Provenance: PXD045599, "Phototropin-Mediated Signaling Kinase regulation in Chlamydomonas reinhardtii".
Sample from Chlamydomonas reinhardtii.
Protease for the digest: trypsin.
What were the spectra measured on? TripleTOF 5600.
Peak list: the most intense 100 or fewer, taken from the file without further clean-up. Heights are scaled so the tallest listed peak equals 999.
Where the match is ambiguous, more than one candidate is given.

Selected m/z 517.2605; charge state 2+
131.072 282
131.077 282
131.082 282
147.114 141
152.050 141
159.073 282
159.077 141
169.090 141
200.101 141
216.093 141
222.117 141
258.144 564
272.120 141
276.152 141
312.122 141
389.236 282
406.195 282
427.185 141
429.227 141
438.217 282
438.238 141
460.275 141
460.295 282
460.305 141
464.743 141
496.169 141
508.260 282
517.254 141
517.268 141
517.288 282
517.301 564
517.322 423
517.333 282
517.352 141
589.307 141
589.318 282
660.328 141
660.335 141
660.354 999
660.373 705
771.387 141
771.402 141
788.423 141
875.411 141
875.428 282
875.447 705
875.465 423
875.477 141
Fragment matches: 147.11 is y1+ +K | 276.15 is y2+ +E | 389.24 is y3+ +I | 460.28 is y4+ +A | 589.32 is y5+ +E | 660.35 is y6+ +A | 788.42 is y7+ +Q | 875.45 is y8+ +S | 438.22 is y8++ | 159.08 is b2+ +SA | 258.14 is y2-H2O+ | 771.39 is y7-NH3+ | 429.23 is y8-H2O++ | 464.74 is y9-H2O++ | 427.19 is b5-H2O+ | 131.08 is a2+ | 508.26 is prec-H2O++ | 200.10 is internal QA
Sequences that fit:
  SASQAEAIEK	0.99
Modified residues: none | Formula: C42H72N12O18 | Calculated mass: 1032.5088 Da | Bond coverage: 8 of 9 | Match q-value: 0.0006 | Taxon: Chlamydomonas reinhardtii | Precursor neutral mass: 1032.506 Da